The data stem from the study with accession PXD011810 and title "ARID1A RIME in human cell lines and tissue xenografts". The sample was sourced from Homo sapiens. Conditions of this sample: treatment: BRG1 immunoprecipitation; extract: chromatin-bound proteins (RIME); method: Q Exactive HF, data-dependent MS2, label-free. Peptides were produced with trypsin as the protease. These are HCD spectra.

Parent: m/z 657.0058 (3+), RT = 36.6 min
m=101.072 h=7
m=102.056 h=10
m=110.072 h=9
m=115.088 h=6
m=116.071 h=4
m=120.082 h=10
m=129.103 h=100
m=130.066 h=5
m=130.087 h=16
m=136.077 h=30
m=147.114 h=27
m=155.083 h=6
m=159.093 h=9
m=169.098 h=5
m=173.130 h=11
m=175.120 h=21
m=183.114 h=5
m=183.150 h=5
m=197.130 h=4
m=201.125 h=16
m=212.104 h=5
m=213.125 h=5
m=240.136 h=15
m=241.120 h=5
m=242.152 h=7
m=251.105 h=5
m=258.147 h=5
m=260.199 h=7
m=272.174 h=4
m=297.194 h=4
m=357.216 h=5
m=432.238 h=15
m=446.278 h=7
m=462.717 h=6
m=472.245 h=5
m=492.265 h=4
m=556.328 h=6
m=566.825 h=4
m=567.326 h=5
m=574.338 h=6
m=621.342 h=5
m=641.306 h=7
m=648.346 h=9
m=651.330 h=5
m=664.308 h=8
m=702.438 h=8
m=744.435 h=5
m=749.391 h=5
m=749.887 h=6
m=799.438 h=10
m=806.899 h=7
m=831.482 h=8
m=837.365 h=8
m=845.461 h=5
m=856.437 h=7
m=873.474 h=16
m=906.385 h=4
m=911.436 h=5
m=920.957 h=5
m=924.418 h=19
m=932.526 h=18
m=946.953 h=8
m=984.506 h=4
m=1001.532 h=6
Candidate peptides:
#1 KEVDYSDSLTEKQWLK | 99%
Formula: C88H137N21O30 | Calculated monoisotopic mass: 1967.9840 Da | Share of listed intensity explained: 56% | Source protein: SWI/SNF-related matrix-associated actin-dependent regulator of chromatin subfamily A member 4 (SMARCA4, P51532) | Location: 1375-1390
Fragment matches:
immonium Q 101.072
immonium E 102.056
y_1-H2O 129.103
y_1-NH3 130.087
immonium Y 136.077
y_1 147.114
immonium W 159.093
b_2-H2O 240.136
b_2-NH3 241.120
b_2 258.147
y_2 260.199
b_3 357.216
y_3 446.278
b_4 472.245
y_4-H2O 556.328
y_9++ 566.825
y_9++ 13C 567.326
y_4 574.338
parent-NH3+++ 651.330
y_5 702.438
y_12++ 749.391
y_12++ 13C 749.887
y_13++ 806.899
y_6 831.482
b_7 837.365
y_14++ 856.437
b_8-H2O 906.385
y_15++ 920.957
y_7 932.526